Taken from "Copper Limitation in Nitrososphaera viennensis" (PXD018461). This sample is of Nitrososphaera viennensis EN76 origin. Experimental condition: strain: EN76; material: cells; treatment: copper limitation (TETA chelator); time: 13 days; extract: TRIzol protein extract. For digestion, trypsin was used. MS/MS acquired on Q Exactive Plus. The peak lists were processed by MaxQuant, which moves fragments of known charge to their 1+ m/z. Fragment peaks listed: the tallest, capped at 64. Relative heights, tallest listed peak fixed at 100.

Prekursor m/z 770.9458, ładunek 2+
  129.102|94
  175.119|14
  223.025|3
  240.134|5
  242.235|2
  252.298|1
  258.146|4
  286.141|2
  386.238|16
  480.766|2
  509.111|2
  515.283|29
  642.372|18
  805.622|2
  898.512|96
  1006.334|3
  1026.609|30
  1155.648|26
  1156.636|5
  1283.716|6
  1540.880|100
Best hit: SGIKEKPEIWVVR (prob. 0.90)
Modifications: none | Elemental formula: C71H117N19O19 | Calculated mass: 1539.8773 Da | Mass error: -0.2 ppm | Intensity explained: 74% | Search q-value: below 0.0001 | From protein: Transcription regulator, TrmB (NVIE_007550, A0A060HHE0) | Residues: 95-107 | Taxon: Nitrososphaera viennensis | Precursor neutral mass: 1539.877 Da | Order taken from the database: S1-I3, P7-V12
Assigned peaks: 175.119 [y(1) +R]; 898.512 [y(7)]; 1026.609 [y(8) +K]; 1155.648 [y(9) +E]; 642.372 [y(10)++ +K]; 258.146 [b(3) +SGI]; 386.238 [b(4) +K]; 515.283 [b(5) +E]; 240.134 [b(3)-H2O]; 1540.880 [p]